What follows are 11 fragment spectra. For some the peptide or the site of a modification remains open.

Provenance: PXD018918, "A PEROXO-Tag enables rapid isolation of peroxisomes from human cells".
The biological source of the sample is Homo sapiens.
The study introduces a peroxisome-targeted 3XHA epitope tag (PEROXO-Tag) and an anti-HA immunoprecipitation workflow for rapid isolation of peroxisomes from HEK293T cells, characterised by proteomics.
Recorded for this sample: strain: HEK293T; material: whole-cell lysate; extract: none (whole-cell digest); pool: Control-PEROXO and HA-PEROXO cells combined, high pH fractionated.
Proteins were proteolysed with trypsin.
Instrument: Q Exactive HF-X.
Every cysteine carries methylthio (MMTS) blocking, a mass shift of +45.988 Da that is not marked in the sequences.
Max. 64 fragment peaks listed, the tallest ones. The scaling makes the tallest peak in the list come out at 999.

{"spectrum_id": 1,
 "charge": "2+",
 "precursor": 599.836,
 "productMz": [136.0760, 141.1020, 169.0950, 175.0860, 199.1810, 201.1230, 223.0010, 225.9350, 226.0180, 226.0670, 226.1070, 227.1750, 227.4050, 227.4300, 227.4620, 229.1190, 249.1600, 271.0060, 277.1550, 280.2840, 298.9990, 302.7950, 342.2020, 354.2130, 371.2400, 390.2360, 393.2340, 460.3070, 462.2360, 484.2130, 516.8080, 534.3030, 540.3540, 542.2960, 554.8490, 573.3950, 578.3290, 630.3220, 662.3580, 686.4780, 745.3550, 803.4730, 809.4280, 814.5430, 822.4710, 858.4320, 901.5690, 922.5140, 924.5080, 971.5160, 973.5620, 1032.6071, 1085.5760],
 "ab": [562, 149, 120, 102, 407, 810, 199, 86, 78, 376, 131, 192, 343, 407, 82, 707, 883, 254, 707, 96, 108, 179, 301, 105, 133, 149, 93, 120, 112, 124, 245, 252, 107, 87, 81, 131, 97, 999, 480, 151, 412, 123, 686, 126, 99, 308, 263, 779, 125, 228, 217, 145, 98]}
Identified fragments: {"371.2400": "y3 +PVR", "534.3030": "y4 +Y", "662.3580": "y5 +Q", "809.4280": "y6 +F", "922.5140": "y7 +L", "1085.5760": "y8 +Y", "277.1550": "b2 +LY", "390.2360": "b3 +L", "354.2130": "y3-NH3", "249.1600": "a2", "136.0760": "Imm-Y"}
Call: LYLFQYPVR
How sure: high
Source protein: DNA-directed RNA polymerase III subunit RPC5 (POLR3E, Q9NVU0)
Order taken from the database: P7-R9

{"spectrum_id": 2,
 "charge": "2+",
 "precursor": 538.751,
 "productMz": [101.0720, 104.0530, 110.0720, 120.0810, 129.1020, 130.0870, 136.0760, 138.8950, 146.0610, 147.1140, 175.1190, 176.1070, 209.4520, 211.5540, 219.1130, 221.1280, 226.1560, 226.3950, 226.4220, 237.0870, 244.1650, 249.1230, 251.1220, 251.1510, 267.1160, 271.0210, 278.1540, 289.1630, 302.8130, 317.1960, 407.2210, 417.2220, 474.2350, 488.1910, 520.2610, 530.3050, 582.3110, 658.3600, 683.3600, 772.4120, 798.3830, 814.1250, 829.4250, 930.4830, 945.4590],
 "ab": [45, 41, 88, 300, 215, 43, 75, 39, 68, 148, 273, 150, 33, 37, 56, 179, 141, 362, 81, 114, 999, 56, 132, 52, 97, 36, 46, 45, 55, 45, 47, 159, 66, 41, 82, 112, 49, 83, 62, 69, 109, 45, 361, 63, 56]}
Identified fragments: {"175.1190": "y1 +R", "317.1960": "y3 +AA", "582.3110": "y5 +HQ", "683.3600": "y6 +T", "798.3830": "y7 +D", "945.4590": "y8 +F", "251.1220": "a2", "101.0720": "Imm-Q", "104.0530": "Imm-M", "110.0720": "Imm-H", "120.0810": "Imm-F"}
Call: MFDTHQAAR
How sure: fairly high
Source protein: Exosome complex component 10 (EXOSC10, Q01780)
Specificity: one end was not made by the enzyme
Order taken from the database: H5-Q6

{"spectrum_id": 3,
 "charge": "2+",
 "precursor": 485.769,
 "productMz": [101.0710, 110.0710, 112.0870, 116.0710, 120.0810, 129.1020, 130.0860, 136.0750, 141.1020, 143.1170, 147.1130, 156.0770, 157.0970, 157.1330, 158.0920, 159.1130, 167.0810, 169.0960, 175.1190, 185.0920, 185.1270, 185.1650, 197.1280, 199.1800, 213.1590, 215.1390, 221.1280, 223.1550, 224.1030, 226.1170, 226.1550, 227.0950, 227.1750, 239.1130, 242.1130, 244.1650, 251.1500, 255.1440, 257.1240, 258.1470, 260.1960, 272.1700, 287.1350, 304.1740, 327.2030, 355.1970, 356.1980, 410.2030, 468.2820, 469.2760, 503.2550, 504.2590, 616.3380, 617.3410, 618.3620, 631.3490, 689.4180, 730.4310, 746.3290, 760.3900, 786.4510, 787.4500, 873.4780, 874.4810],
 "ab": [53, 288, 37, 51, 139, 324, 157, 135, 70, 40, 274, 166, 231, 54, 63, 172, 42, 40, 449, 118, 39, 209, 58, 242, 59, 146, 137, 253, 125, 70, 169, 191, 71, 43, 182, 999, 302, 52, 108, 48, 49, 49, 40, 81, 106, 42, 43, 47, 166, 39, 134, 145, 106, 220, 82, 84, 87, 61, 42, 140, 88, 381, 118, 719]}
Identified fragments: {"175.1190": "y1 +R", "503.2550": "y4 +AQE", "616.3380": "y5 +L", "786.4510": "y7 +GL", "873.4780": "y8 +S", "185.0920": "b2 +PS", "242.1130": "b3 +G", "355.1970": "b4 +L", "468.2820": "b5 +L", "158.0920": "y1-NH3", "287.1350": "y2-NH3", "167.0810": "b2-H2O", "224.1030": "b3-H2O", "157.0970": "a2", "327.2030": "a4", "258.1470": "SGL internal", "101.0710": "Imm-Q", "112.0870": "Imm-R-NH3"}
Call: PSGLLAQER
How sure: high
Source protein: Thyroid hormone receptor-associated protein 3 (THRAP3, Q9Y2W1)
Order taken from the database: A6-E8

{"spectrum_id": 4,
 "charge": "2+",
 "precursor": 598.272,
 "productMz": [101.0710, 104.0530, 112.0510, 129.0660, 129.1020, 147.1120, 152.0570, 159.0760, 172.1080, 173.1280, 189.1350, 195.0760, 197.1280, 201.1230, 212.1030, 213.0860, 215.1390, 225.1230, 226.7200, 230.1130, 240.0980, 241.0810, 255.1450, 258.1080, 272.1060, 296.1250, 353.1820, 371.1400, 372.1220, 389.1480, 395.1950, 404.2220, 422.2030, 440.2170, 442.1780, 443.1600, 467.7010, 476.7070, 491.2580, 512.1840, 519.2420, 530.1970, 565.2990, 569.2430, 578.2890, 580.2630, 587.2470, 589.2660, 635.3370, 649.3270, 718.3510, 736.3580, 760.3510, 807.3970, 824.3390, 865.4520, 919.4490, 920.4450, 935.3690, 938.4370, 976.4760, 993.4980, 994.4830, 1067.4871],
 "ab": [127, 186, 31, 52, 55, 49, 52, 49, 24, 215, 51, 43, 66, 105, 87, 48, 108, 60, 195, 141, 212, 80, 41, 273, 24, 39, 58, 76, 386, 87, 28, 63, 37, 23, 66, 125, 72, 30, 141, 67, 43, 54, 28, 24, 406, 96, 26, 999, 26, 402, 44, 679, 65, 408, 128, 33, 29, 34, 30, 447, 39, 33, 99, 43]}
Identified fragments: {"189.1350": "y1 +R(me)", "404.2220": "y3 +SQ", "491.2580": "y4 +S", "578.2890": "y5 +S", "649.3270": "y6 +A", "736.3580": "y7 +S", "807.3970": "y8 +A", "938.4370": "y9 +M", "1067.4871": "y10 +E", "258.1080": "b2 +QE", "389.1480": "b3 +M", "172.1080": "y1-NH3", "718.3510": "y7-H2O", "395.1950": "y8-H2O 2+", "240.0980": "b2-H2O", "241.0810": "b2-NH3", "371.1400": "b3-H2O", "372.1220": "b3-NH3", "442.1780": "b4-H2O", "443.1600": "b4-NH3", "530.1970": "b5-NH3", "101.0710": "a1", "230.1130": "a2", "589.2660": "precursor-H2O 2+", "159.0760": "AS internal", "104.0530": "Imm-M"}
Call: QEMASASSSQR(me)
How sure: fairly high
Order taken from the database: S9-Q10

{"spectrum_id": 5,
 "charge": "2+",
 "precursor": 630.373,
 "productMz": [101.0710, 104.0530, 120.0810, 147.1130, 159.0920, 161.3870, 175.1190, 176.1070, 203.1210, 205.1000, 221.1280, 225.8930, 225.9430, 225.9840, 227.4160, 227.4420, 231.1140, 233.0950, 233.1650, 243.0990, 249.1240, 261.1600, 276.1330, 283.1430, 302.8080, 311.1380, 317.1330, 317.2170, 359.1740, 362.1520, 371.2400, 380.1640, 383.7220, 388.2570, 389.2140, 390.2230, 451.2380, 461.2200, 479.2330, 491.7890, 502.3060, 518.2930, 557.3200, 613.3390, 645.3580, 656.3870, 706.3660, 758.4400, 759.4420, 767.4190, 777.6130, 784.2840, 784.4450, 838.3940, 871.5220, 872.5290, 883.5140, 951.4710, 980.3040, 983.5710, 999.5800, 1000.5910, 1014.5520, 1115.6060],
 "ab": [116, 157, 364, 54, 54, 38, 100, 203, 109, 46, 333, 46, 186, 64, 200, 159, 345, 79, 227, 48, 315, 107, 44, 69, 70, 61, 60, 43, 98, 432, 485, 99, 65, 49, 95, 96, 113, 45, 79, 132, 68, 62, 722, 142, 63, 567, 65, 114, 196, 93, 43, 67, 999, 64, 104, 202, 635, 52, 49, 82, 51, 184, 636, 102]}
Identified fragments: {"147.1130": "y1 +K", "317.2170": "y3 +GI", "388.2570": "y4 +A", "645.3580": "y6 +QE", "758.4400": "y7 +L", "871.5220": "y8 +L", "999.5800": "y9 +Q", "261.1600": "b2 +IF", "389.2140": "b3 +Q", "502.3060": "b4 +L", "491.7890": "y9-NH3 2+", "233.1650": "a2", "101.0710": "Imm-Q", "120.0810": "Imm-F"}
Call: IFQLLQEAGIK
How sure: medium

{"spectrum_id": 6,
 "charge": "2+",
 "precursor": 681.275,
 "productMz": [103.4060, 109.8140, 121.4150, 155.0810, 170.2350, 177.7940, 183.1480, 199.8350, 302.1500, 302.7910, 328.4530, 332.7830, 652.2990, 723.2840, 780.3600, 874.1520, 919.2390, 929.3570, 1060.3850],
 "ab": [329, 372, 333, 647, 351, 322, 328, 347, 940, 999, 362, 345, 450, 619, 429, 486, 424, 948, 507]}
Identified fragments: {"652.2990": "y6", "780.3600": "y7 +Q", "929.3570": "y8 +C", "1060.3850": "y9 +M", "155.0810": "b2 +PG", "302.1500": "b3 +F"}
Call: PGFMCQGGDFTR
How sure: fairly high
Specificity: one end was not made by the enzyme
Order taken from the database: P1-G2, G7-R12

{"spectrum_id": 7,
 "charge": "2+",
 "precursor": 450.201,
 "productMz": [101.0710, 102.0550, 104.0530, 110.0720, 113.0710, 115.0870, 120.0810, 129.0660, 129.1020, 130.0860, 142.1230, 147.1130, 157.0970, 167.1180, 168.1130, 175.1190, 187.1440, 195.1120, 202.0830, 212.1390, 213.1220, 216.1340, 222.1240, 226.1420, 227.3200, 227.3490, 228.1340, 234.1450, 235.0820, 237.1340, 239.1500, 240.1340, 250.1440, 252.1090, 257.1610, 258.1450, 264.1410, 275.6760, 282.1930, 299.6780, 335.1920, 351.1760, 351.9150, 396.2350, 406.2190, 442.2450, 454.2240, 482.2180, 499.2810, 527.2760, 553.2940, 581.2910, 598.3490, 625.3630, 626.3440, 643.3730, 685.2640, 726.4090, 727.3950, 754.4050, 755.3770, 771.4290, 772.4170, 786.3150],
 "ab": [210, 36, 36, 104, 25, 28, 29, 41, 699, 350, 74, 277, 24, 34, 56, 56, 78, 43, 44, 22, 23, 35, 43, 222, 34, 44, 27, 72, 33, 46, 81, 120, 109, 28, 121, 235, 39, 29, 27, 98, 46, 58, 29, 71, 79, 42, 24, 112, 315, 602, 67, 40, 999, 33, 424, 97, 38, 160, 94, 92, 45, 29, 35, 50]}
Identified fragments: {"147.1130": "y1 +K", "234.1450": "y2 +S", "335.1920": "y3 +T", "685.2640": "y6 +SNC", "786.3150": "y7 +T", "129.1020": "y1-H2O", "130.0860": "y1-NH3", "216.1340": "y2-H2O", "187.1440": "a2"}
Call: ITSNCTSK
How sure: fairly high
Specificity: one end was not made by the enzyme
Order taken from the database: S3-C5

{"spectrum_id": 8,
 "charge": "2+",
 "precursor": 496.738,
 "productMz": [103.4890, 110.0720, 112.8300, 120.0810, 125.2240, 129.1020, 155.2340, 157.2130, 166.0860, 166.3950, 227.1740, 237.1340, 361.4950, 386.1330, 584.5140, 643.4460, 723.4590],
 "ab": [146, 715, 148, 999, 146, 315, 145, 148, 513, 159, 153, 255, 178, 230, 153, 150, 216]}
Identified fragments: {"166.0860": "y1 +F", "237.1340": "b2 +VH", "386.1330": "b3 +C", "110.0720": "Imm-H", "120.0810": "Imm-F"}
Call: VHCLNTLF
How sure: very low

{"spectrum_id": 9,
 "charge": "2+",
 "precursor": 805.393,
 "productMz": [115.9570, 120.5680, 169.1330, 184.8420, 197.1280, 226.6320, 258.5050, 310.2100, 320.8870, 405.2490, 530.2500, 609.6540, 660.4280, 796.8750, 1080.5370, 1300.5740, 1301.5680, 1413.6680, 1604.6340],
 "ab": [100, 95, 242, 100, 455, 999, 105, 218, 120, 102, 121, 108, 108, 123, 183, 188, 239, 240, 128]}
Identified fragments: {"1080.5370": "y9", "1300.5740": "y11 +CA", "1413.6680": "y12 +I", "197.1280": "b2 +PV", "310.2100": "b3 +I", "530.2500": "b5 +CA", "169.1330": "a2", "796.8750": "precursor-NH3 2+", "1301.5680": "y11 isotope"}
Call: PVICATQMLESMIK
How sure: low

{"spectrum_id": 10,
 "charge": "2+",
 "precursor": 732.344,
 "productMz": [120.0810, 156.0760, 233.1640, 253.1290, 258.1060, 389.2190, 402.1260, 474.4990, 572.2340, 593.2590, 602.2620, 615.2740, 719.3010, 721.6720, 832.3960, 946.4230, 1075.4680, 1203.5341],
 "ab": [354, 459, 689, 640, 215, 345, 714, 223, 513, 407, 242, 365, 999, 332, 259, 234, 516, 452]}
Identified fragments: {"156.0760": "y1 +H", "253.1290": "y2 +P", "402.1260": "y3 +C", "572.2340": "y5 +GI", "719.3010": "y6 +F", "832.3960": "y7 +I", "946.4230": "y8 +N", "1075.4680": "y9 +E", "1203.5341": "y10 +Q", "602.2620": "y10 2+", "389.2190": "b3 +FIQ", "593.2590": "y10-H2O 2+", "615.2740": "b5-NH3", "233.1640": "a2", "258.1060": "QE internal", "120.0810": "Imm-F"}
Call: FIQENIFGICPH
How sure: high
Source protein: Protein disulfide-isomerase A3 (PDIA3, P30101)
Specificity: one end was not made by the enzyme
Order taken from the database: F1-I2, G8-I9

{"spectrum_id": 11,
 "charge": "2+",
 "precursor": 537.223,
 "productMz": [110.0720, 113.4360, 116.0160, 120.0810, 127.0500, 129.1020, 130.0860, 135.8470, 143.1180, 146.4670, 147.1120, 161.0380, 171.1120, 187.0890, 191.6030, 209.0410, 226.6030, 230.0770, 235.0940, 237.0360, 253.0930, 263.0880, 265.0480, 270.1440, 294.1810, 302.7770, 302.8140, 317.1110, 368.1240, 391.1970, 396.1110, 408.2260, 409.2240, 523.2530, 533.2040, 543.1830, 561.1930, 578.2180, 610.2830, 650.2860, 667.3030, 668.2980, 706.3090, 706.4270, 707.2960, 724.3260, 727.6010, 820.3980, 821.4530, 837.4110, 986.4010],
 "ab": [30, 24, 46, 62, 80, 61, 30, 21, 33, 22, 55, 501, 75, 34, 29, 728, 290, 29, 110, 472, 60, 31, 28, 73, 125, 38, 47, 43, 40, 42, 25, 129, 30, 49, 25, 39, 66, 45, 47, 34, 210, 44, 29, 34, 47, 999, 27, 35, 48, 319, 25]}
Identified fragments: {"147.1120": "y1 +K", "294.1810": "y2 +F", "408.2260": "y3 +N", "523.2530": "y4 +D", "610.2830": "y5 +S", "667.3030": "y6 +G", "724.3260": "y7 +G", "837.4110": "y8 +L", "986.4010": "y9 +C", "237.0360": "b2 +SC", "129.1020": "y1-H2O", "130.0860": "y1-NH3", "391.1970": "y3-NH3", "650.2860": "y6-NH3", "706.3090": "y7-H2O", "707.2960": "y7-NH3", "209.0410": "a2", "143.1180": "LG-CO internal", "171.1120": "LG internal", "230.0770": "DN internal", "235.0940": "CL-CO internal", "263.0880": "CL internal", "317.1110": "SDN internal", "120.0810": "Imm-F"}
Call: SCLGGSDNFK
How sure: high
Source protein: Prostaglandin E synthase 3 (PTGES3, Q15185)
Specificity: one end was not made by the enzyme
Order taken from the database: none